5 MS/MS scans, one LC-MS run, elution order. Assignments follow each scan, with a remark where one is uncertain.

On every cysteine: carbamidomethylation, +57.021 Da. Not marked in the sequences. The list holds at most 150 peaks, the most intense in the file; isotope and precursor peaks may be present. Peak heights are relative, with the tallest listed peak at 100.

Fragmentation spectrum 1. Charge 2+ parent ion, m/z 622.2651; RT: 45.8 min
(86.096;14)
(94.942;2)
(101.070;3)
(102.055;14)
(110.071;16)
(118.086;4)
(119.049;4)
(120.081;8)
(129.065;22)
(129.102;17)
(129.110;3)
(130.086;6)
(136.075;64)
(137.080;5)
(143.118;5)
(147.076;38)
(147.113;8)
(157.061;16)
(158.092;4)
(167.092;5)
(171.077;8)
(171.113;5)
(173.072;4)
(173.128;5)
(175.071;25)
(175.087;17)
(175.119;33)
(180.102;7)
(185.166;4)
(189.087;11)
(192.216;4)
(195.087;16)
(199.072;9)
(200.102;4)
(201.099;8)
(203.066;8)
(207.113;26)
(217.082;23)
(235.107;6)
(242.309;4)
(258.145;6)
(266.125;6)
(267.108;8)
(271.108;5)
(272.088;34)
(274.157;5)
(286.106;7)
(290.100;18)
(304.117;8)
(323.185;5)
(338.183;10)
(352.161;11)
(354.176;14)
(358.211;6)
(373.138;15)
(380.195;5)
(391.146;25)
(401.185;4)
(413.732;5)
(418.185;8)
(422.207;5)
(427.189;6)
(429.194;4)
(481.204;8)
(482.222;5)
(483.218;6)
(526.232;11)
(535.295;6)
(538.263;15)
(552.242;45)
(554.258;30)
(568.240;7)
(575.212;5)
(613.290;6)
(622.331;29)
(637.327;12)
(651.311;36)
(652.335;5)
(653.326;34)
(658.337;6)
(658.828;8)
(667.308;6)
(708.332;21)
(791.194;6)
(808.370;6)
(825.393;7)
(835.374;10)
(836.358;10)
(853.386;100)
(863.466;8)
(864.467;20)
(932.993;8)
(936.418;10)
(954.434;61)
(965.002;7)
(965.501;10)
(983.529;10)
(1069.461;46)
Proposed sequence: none found

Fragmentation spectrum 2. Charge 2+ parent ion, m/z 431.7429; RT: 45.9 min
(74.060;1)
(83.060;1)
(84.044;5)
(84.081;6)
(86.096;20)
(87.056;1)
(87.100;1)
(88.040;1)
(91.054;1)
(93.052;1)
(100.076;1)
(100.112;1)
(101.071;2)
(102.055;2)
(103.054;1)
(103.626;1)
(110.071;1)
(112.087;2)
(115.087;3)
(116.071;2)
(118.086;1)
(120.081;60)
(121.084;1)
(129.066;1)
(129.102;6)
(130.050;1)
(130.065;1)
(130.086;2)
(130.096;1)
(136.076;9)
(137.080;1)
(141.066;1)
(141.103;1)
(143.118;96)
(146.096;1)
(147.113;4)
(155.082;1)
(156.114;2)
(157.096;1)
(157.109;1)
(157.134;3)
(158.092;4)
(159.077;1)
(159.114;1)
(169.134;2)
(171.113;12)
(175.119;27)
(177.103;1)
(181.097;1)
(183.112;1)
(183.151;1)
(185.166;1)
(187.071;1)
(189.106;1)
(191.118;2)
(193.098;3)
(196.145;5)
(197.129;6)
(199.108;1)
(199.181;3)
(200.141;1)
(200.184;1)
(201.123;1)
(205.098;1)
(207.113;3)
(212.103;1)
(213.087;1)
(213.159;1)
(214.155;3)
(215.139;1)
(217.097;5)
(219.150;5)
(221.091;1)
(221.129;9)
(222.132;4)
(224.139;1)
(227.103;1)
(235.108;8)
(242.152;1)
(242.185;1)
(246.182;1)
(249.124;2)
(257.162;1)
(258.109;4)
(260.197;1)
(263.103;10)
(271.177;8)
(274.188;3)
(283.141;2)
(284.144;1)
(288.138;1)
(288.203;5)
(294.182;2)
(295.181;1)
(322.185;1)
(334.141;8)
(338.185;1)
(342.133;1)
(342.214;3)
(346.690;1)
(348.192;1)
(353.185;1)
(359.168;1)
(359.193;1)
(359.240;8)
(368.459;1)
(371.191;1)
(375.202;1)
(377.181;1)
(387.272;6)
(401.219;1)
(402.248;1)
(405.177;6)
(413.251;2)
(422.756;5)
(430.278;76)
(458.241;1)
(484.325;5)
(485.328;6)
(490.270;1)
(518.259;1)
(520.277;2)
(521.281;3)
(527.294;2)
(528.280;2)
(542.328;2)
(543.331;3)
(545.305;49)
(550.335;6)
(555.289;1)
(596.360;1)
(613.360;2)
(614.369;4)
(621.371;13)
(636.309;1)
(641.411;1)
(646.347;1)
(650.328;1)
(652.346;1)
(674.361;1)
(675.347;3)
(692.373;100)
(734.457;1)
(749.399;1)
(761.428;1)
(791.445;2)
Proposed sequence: AVFDAAIR (prob. 0.90)
Bond coverage: 6 of 7
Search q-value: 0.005
Order taken from the database: D4-A5
Fragment matches: 86.096 immonium L/I, 87.100 immonium L/I isotope, 88.040 immonium D, 112.087 immonium R-NH3, 120.081 immonium F, 121.084 immonium F isotope, 143.118 a2, 157.109 y1-H2O, 158.092 y1-NH3, 159.077 DA-CO internal, 171.113 b2, 175.119 y1, 187.071 DA internal, 235.108 FD-CO internal, 258.109 DAA internal, 263.103 FD internal, 271.177 y2-NH3, 288.203 y2, 334.141 FDA internal, 342.214 y3-NH3, 346.690 y6^2+, 359.240 y3, 371.191 DAAI internal, 405.177 FDAA internal, 413.251 y4-NH3, 527.294 y5-H2O, 528.280 y5-NH3, 545.305 y5, 674.361 y6-H2O, 675.347 y6-NH3, 692.373 y6, 791.445 y7

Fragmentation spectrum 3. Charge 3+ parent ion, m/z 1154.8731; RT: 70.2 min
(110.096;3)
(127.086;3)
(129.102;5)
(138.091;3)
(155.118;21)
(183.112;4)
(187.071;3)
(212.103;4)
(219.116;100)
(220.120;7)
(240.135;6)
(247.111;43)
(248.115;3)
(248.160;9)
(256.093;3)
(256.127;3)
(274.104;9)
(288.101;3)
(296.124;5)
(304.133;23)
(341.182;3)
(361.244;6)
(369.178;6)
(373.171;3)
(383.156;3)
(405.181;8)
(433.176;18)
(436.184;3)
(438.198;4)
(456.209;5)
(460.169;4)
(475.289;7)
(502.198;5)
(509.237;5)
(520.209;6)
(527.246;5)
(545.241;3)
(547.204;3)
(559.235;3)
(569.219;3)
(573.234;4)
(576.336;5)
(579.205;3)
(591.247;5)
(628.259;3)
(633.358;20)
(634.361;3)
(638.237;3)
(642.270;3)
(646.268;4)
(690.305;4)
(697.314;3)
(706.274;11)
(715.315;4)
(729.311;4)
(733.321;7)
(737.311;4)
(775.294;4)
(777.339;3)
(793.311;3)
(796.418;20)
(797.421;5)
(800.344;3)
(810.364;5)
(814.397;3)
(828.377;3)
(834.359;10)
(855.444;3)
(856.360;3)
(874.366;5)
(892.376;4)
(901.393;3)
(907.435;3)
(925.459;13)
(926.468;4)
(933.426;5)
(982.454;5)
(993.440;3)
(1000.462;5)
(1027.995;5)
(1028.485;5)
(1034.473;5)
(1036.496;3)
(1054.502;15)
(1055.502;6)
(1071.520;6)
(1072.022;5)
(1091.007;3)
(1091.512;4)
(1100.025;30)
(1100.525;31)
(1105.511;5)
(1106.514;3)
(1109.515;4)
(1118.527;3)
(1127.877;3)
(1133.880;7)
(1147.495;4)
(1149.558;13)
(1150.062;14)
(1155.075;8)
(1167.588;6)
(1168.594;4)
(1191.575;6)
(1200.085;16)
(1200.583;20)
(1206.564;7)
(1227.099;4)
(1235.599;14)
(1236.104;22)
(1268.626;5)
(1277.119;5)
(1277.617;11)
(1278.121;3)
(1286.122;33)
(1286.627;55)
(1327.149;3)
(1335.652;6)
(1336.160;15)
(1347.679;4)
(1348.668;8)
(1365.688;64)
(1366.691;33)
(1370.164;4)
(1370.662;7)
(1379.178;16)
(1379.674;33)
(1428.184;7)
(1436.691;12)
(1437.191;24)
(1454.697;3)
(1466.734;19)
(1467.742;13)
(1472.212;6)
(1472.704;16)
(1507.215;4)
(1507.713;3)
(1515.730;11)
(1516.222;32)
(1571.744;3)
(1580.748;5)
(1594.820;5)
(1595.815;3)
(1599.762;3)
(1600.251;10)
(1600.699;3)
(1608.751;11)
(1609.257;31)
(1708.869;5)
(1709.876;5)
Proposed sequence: not identified

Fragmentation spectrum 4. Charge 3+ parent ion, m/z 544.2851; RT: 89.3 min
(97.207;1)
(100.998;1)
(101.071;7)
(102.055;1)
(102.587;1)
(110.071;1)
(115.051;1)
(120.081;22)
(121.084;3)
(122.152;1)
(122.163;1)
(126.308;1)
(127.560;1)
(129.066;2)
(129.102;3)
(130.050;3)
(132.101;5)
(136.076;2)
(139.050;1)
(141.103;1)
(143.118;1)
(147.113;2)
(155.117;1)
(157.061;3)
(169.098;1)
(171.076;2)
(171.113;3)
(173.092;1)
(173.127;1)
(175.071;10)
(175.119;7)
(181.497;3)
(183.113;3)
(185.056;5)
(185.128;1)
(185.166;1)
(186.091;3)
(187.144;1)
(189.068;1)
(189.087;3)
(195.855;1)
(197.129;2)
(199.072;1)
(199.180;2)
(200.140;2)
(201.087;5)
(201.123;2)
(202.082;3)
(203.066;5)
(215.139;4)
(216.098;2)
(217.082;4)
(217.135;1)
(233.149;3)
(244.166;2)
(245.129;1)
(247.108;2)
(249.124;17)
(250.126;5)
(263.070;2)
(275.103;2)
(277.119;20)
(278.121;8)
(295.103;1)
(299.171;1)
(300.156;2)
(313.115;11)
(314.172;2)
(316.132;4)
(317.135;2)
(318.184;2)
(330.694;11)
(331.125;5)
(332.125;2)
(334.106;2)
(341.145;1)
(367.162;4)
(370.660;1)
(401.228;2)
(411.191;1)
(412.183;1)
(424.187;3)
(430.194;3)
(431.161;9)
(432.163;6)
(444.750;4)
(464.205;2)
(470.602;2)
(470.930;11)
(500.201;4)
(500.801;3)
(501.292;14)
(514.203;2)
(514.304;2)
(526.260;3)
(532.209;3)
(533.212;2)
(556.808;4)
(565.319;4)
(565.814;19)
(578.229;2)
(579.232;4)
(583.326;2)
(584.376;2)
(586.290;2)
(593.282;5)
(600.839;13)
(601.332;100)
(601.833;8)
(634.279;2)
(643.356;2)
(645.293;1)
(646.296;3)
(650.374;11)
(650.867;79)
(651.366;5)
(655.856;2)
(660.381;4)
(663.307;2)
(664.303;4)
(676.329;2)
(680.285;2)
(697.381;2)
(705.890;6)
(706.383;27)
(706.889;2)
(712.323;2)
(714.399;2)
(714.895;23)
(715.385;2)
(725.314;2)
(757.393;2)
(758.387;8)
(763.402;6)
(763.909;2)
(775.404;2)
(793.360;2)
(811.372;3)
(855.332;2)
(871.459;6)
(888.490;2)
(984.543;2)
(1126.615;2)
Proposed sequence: no peptide assigned

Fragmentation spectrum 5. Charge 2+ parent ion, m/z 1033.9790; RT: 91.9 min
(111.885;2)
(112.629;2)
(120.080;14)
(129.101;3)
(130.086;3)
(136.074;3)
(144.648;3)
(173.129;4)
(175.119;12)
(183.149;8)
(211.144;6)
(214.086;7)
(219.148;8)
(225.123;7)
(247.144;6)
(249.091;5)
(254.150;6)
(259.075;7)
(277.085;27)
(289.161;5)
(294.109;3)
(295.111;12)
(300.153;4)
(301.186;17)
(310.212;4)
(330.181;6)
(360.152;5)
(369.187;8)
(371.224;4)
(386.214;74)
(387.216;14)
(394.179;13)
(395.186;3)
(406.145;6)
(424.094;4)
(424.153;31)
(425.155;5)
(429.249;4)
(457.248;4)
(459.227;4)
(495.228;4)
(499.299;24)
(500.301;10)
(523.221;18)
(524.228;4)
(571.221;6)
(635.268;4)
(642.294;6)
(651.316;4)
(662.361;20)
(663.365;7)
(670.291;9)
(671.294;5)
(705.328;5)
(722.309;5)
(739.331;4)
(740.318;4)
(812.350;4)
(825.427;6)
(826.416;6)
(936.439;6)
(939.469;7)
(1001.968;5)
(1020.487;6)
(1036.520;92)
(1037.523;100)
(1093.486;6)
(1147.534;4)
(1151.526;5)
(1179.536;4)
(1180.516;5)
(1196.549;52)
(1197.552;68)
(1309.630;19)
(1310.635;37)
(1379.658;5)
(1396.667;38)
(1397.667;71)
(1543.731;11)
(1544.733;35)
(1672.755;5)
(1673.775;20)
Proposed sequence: unassigned

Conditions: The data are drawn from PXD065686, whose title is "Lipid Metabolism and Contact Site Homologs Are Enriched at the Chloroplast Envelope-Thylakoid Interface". Sample origin: Lathyrus oleraceus. Experimental condition: material: chloroplast membrane fraction; extract: sucrose gradient membrane fraction, in-gel tryptic digest. Cleavage enzyme: trypsin. What were the spectra measured on? Orbitrap Eclipse.